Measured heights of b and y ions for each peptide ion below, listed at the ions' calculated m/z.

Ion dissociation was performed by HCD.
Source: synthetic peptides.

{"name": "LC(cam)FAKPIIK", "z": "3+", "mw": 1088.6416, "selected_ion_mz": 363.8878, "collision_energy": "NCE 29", "ions": [[147.113,81.0,"y1+"],[235.670,23.0,"y4++"],[260.197,58.0,"y2+"],[274.122,44.0,"b2+"],[299.718,2.0,"y5++"],[335.237,3.0,"y6++"],[359.191,2.0,"b6++"],[373.281,13.0,"y3+"],[408.771,25.0,"y7++"],[421.190,13.0,"b3+"],[470.334,100.0,"y4+"],[488.786,36.0,"y8++"],[598.429,30.0,"y5+"],[669.466,53.0,"y6+"],[717.375,23.0,"b6+"],[816.534,8.0,"y7+"],[830.459,10.0,"b7+"]]}

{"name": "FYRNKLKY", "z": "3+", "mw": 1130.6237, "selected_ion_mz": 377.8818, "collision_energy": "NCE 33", "ions": [[182.081,80.0,"y1+"],[276.181,3.0,"y4++"],[310.176,68.0,"y2+"],[311.139,4.0,"b2+"],[411.253,53.0,"y6++"],[423.260,10.0,"y3+"],[467.240,14.0,"b3+"],[492.785,100.0,"y7++"],[551.355,4.0,"y4+"],[581.283,11.0,"b4+"],[709.378,36.0,"b5+"],[821.499,12.0,"y6+"],[822.462,13.0,"b6+"]]}

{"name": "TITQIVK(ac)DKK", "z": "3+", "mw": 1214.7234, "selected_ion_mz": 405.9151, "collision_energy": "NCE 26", "ions": [[147.113,7.0,"y1+"],[215.139,21.0,"b2+"],[275.208,24.0,"y2+"],[330.208,2.0,"y5++"],[386.750,5.0,"y6++"],[390.235,8.0,"y3+"],[444.245,2.0,"b4+"],[450.779,6.0,"y7++"],[501.303,100.0,"y8++"],[557.845,11.0,"y9++"],[560.340,28.0,"y4+"],[659.409,40.0,"y5+"],[772.493,65.0,"y6+"],[900.551,4.0,"y7+"]]}

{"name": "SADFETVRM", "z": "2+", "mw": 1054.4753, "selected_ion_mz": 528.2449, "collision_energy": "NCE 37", "ions": [[150.058,3.0,"y1+"],[159.076,100.0,"b2+"],[274.103,78.0,"b3+"],[306.159,21.0,"y2+"],[405.228,21.0,"y3+"],[421.172,1.0,"b4+"],[506.276,96.0,"y4+"],[635.318,98.0,"y5+"],[782.387,79.0,"y6+"],[897.413,87.0,"y7+"],[968.451,5.0,"y8+"]]}

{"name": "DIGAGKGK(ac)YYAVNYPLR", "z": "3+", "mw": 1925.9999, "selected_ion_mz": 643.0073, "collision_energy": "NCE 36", "ions": [[175.119,31.0,"y1+"],[193.132,1.0,"y3++"],[229.118,41.0,"b2+"],[286.140,20.0,"b3+"],[288.203,4.0,"y2+"],[357.177,4.0,"b4+"],[385.256,51.0,"y3+"],[466.745,2.0,"b9++"],[548.319,41.0,"y4+"],[599.315,1.0,"b7+"],[662.362,100.0,"y5+"],[757.412,8.0,"y12++"],[761.430,69.0,"y6+"],[769.420,17.0,"b8+"],[785.922,6.0,"y13++"],[821.441,4.0,"y14++"],[832.468,76.0,"y7+"],[849.952,11.0,"y15++"],[932.484,18.0,"b9+"],[995.531,50.0,"y8+"],[1095.547,3.0,"b10+"],[1158.594,45.0,"y9+"],[1166.584,4.0,"b11+"],[1328.700,10.0,"y10+"],[1385.721,41.0,"y11+"]]}

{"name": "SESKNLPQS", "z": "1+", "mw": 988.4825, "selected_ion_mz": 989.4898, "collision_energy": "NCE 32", "ions": [[217.082,5.0,"b2+"],[234.108,7.0,"y2+"],[331.161,45.0,"y3+"],[432.209,9.0,"b4+"],[444.245,12.0,"y4+"],[546.252,46.0,"b5+"],[659.336,100.0,"b6+"],[884.447,8.0,"b8+"]]}

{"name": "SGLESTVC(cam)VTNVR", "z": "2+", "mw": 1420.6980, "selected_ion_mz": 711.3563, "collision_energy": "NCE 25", "ions": [[175.119,7.0,"y1+"],[258.145,27.0,"b3+"],[274.187,8.0,"y2+"],[387.187,33.0,"b4+"],[388.230,10.0,"y3+"],[424.226,2.0,"y7++"],[474.219,9.0,"b5+"],[489.278,34.0,"y4+"],[575.267,7.0,"b6+"],[582.788,9.0,"y10++"],[588.346,18.0,"y5+"],[639.330,7.0,"y11++"],[674.336,5.0,"b7+"],[748.377,100.0,"y6+"],[834.366,1.0,"b8+"],[847.445,59.0,"y7+"],[933.435,2.0,"b9+"],[948.493,44.0,"y8+"],[1035.525,87.0,"y9+"],[1164.568,31.0,"y10+"],[1247.594,2.0,"b12+"]]}

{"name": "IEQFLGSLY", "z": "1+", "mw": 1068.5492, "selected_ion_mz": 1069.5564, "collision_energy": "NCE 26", "ions": [[243.134,10.0,"b2+"],[295.165,4.0,"y2+"],[371.193,65.0,"b3+"],[382.197,2.0,"y3+"],[439.219,1.0,"y4+"],[518.261,100.0,"b4+"],[552.303,34.0,"y5+"],[631.345,80.0,"b5+"],[688.366,38.0,"b6+"],[699.371,26.0,"y6+"],[775.398,63.0,"b7+"],[827.430,15.0,"y7+"],[888.483,40.0,"b8+"],[956.472,1.0,"y8+"]]}